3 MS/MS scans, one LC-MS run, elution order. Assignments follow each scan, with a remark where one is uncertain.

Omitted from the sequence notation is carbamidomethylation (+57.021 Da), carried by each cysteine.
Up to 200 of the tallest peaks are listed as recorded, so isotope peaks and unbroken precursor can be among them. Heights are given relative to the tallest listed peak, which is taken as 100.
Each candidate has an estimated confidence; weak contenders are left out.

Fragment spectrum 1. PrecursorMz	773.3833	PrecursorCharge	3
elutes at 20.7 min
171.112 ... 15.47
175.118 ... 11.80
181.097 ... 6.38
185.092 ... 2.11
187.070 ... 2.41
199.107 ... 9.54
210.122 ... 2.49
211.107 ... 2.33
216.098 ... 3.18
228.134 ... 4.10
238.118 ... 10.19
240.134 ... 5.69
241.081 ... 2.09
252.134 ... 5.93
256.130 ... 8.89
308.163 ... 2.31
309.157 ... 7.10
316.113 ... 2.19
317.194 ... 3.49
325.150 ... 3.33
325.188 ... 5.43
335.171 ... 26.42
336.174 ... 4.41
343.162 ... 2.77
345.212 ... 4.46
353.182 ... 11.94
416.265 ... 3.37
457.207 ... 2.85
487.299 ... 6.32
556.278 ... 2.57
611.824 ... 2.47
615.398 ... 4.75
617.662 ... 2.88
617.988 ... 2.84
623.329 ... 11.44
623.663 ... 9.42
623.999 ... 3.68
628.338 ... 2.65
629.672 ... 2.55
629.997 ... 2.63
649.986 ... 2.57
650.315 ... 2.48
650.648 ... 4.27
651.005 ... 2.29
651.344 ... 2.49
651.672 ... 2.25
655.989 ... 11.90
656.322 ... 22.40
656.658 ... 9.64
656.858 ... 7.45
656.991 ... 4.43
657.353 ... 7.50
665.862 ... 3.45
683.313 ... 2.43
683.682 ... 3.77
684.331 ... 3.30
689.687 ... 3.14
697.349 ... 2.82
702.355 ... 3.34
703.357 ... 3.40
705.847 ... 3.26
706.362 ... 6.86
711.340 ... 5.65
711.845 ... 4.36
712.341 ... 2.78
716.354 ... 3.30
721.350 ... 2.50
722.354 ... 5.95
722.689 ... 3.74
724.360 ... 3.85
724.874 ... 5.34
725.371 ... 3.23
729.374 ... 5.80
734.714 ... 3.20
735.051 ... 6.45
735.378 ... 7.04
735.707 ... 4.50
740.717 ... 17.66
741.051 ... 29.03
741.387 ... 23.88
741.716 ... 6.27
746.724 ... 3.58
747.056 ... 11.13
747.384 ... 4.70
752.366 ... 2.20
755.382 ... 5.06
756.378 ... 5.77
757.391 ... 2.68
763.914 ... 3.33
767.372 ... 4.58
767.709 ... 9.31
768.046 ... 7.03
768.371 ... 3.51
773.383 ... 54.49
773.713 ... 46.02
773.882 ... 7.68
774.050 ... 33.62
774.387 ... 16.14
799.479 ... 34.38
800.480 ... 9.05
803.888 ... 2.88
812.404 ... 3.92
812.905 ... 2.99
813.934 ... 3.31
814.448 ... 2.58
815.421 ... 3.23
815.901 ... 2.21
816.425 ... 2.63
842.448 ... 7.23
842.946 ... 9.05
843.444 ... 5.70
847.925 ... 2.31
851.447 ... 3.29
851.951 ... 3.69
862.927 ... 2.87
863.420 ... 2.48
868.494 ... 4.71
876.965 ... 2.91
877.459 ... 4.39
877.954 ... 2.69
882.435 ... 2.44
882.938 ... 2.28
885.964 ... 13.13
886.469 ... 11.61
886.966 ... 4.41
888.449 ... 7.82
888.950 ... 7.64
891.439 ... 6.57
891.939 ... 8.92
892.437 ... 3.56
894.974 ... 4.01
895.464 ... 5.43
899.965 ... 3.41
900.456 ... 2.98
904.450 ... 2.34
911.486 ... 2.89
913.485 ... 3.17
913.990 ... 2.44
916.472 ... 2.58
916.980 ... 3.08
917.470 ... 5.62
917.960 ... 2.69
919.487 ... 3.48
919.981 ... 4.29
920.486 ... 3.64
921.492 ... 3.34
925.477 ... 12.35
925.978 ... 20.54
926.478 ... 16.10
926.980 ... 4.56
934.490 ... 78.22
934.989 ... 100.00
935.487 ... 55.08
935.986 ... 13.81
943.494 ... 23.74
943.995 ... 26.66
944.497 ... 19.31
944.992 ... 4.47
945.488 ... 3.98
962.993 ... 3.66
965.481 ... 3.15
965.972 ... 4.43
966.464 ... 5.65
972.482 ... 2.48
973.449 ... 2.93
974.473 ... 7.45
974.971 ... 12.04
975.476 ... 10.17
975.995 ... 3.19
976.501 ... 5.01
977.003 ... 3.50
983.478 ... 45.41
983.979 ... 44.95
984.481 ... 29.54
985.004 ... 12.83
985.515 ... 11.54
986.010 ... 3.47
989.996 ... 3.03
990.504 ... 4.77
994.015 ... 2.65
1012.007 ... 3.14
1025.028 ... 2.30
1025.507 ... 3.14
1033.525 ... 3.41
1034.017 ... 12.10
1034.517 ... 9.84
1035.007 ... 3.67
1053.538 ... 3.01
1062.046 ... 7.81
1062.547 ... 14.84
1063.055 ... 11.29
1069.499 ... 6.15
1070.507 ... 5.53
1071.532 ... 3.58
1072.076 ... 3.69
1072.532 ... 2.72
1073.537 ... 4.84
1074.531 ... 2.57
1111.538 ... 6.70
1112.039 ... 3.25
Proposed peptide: PGPTPSGTNVGSSGRS(ph)PSKAVAAR, 0.90
Ion assignments: y1 at 175.118, y3 at 317.194, y4 at 416.265, y5 at 487.299, y6 at 615.398, y8 at 799.479, y14²⁺ at 705.847, y15²⁺ at 755.382, y16²⁺ at 812.404, y17²⁺ at 862.927, y18²⁺ at 891.439, y20²⁺ at 983.478, y21²⁺ at 1034.017, b3 at 252.134, b4 at 353.182, b11 at 965.481, y9-H3PO4 at 868.494, y13-H3PO4²⁺ at 628.338, y14-H3PO4²⁺ at 656.858, y16-NH3²⁺ at 803.888, y17-H3PO4²⁺ at 813.934, y18-H3PO4²⁺ at 842.448, y18-H2O²⁺ at 882.435, y19-H3PO4²⁺ at 885.964, y20-H3PO4²⁺ at 934.490, y20-H2O²⁺ at 974.473, y20-NH3²⁺ at 974.971, y21-H3PO4²⁺ at 985.004, y21-NH3²⁺ at 1025.507, y22-H2O²⁺ at 1073.537, y23-H3PO4²⁺ at 1062.046, b4-H2O at 335.171, b16-H3PO4²⁺ at 711.340, a4 at 325.188, precursor-H3PO4³⁺ at 740.717, precursor-H2O³⁺ at 767.372, precursor-NH3³⁺ at 767.709, precursor³⁺ at 773.383, internal AV at 171.112, internal PT-H2O at 181.097, internal PS at 185.092, internal PT at 199.107, internal TN at 216.098, internal GPT-H2O at 238.118, internal GPT at 256.130, internal TPSG at 343.162, internal PSGTN at 457.207, internal PSGTNV at 556.278, b4-H2O iso1 at 336.174, b16-H3PO4²⁺ iso1 at 711.845, b16-H3PO4²⁺ iso2 at 712.341, precursor-H3PO4³⁺ iso1 at 741.051, precursor-H3PO4³⁺ iso2 at 741.387, precursor-H3PO4³⁺ iso3 at 741.716, precursor-NH3³⁺ iso1 at 768.046, precursor³⁺ iso1 at 773.713, precursor³⁺ iso2 at 774.050, precursor³⁺ iso3 at 774.387, y8 iso1 at 800.480, y16²⁺ iso1 at 812.905, y18-H3PO4²⁺ iso1 at 842.946, y18-H3PO4²⁺ iso2 at 843.444, y18-H2O²⁺ iso1 at 882.938, y19-H3PO4²⁺ iso1 at 886.469, y19-H3PO4²⁺ iso2 at 886.966, y18²⁺ iso1 at 891.939, y18²⁺ iso2 at 892.437, y20-H3PO4²⁺ iso1 at 934.989, y20-H3PO4²⁺ iso2 at 935.487, y20-H3PO4²⁺ iso3 at 935.986, y20-NH3²⁺ iso1 at 975.476, y20²⁺ iso1 at 983.979, y20²⁺ iso2 at 984.481, y21²⁺ iso1 at 1034.517, y23-H3PO4²⁺ iso1 at 1062.547, y23-H3PO4²⁺ iso2 at 1063.055

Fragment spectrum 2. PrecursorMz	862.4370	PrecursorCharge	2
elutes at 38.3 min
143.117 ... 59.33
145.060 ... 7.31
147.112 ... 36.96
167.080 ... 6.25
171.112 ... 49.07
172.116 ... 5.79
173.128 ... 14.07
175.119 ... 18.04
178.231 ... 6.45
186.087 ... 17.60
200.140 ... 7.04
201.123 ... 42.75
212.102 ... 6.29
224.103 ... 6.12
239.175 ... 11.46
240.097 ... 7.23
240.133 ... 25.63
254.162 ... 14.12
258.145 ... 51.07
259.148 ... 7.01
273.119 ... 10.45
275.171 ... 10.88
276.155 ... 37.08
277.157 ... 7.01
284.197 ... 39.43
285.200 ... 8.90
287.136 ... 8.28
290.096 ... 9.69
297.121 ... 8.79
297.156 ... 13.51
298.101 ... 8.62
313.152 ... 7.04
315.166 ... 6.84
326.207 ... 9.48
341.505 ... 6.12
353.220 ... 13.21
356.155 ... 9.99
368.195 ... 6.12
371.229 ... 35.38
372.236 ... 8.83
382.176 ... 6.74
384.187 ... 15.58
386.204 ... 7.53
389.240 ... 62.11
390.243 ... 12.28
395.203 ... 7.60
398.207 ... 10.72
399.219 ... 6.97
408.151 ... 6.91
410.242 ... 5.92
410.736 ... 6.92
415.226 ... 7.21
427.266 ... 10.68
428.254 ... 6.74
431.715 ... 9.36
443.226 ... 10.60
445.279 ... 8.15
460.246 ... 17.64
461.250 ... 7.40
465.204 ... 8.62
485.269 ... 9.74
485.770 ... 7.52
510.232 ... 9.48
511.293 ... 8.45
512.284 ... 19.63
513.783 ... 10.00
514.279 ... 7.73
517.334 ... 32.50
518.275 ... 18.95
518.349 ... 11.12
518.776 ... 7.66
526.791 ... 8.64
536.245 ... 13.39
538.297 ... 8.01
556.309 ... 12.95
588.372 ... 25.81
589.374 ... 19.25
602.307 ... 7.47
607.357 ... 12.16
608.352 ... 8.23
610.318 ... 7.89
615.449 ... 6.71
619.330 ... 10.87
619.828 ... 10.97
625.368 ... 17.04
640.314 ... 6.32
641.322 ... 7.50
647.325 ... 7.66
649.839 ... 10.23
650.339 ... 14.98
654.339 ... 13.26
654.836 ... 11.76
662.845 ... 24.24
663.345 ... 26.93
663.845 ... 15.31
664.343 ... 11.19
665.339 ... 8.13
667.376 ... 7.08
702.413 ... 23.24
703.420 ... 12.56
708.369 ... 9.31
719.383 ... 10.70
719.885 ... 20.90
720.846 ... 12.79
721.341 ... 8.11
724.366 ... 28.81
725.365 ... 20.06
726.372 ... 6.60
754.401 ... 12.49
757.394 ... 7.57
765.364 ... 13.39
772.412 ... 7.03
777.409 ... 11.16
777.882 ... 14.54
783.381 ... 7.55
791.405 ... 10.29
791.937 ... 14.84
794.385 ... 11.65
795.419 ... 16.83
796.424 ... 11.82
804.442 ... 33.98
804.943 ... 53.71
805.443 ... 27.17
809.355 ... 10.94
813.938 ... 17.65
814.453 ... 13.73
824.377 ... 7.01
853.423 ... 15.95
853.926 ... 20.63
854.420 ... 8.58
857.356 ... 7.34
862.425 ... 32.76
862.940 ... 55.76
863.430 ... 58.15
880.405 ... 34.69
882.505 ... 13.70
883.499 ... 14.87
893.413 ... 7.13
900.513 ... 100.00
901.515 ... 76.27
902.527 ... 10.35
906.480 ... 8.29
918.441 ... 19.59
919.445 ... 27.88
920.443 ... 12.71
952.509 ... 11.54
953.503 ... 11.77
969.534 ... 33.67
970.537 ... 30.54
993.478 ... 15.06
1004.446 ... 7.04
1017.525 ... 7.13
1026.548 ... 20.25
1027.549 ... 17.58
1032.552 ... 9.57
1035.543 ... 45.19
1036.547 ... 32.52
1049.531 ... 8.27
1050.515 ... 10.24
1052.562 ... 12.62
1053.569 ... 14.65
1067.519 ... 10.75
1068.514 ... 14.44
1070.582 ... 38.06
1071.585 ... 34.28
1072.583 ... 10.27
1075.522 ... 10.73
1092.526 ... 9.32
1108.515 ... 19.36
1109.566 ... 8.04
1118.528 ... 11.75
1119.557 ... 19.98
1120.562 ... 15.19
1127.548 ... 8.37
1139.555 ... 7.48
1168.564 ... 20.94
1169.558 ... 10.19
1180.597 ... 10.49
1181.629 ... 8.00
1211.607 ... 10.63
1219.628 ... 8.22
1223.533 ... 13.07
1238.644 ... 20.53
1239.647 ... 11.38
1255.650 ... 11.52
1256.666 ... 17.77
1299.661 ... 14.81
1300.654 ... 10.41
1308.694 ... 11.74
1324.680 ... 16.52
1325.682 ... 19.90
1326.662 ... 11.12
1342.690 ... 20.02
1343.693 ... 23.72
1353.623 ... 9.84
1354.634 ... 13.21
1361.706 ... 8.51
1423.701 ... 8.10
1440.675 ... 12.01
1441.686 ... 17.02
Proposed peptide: GLLSGQTS(ph)PTNAKLEK, 0.99
Ion assignments: y1 at 147.112, y2 at 276.155, y3 at 389.240, y4 at 517.334, y5 at 588.372, y6 at 702.413, y8 at 900.513, y9 at 1067.519, y10 at 1168.564, y13 at 1440.675, y13²⁺ at 720.846, b2 at 171.112, b3 at 284.197, b4 at 371.229, b5 at 428.254, b6 at 556.309, y2-H2O at 258.145, y8-H2O at 882.505, y9-H3PO4 at 969.534, y9-H3PO4²⁺ at 485.269, y10-H3PO4 at 1070.582, y13-H3PO4 at 1342.690, b4-H2O at 353.220, b5-H2O at 410.242, b6-H2O at 538.297, b10-H2O at 1004.446, b12-H3PO4 at 1109.566, b13-H3PO4²⁺ at 619.330, a2 at 143.117, precursor-H2O²⁺ at 853.423, precursor-NH3²⁺ at 853.926, internal SGQ at 273.119, internal GQT at 287.136, internal PTN at 313.152, internal PTNA at 384.187, internal LSGQ at 386.204, internal NAKL at 427.266, internal PTNAK at 512.284, internal PTNAKL at 625.368, b2 iso1 at 172.116, y2-H2O iso1 at 259.148, y2 iso1 at 277.157, b3 iso1 at 285.200, b4 iso1 at 372.236, y3 iso1 at 390.243, y9-H3PO4²⁺ iso1 at 485.770, y5 iso1 at 589.374, b13-H3PO4²⁺ iso1 at 619.828, y6 iso1 at 703.420, precursor-NH3²⁺ iso1 at 854.420, y8 iso1 at 901.515, y9-H3PO4 iso1 at 970.537, y10-H3PO4 iso1 at 1071.585, y10-H3PO4 iso2 at 1072.583, y10 iso1 at 1169.558, y13-H3PO4 iso1 at 1343.693, y13 iso1 at 1441.686

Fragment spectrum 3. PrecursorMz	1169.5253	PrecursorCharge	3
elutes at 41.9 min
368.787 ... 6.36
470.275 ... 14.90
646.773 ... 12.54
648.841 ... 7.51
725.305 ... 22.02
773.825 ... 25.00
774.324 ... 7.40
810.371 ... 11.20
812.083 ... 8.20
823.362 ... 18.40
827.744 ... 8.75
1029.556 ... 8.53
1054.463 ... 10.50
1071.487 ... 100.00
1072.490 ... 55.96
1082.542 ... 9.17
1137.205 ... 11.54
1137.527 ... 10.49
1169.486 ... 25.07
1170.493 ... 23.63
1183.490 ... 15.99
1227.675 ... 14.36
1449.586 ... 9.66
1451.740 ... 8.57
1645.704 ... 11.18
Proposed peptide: SRPPEQDGSGGDHEPVPSEPGS(ph)PTTTVAATAAAPR, 0.45; else SRPPEQDGSGGDHEPVPS(ph)EPGSPTTTVAATAAAPR, 0.10; else another sequence or form, 0.45
The site of the modification is ambiguous.
Ion assignments for the first candidate: y11 at 1029.556, y13 at 1227.675, b7 at 810.371, b12 at 1183.490, b14 at 1449.586, b14²⁺ at 725.305, b15²⁺ at 773.825, b16 at 1645.704, b16²⁺ at 823.362, y14-H3PO4²⁺ at 648.841, b15²⁺ iso1 at 774.324

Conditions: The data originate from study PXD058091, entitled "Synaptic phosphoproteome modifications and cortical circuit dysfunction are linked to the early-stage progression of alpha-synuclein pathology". The sample was sourced from Mus musculus. Sample details: strain: C57; material: sensorimotor cortex homogenate; treatment: alpha-synuclein preformed fibrils; time: 3 months post-injection; extract: phosphopeptide enrichment (PolyMAC). Proteolysis was carried out with trypsin. Instrument: Orbitrap Fusion Lumos, HCD.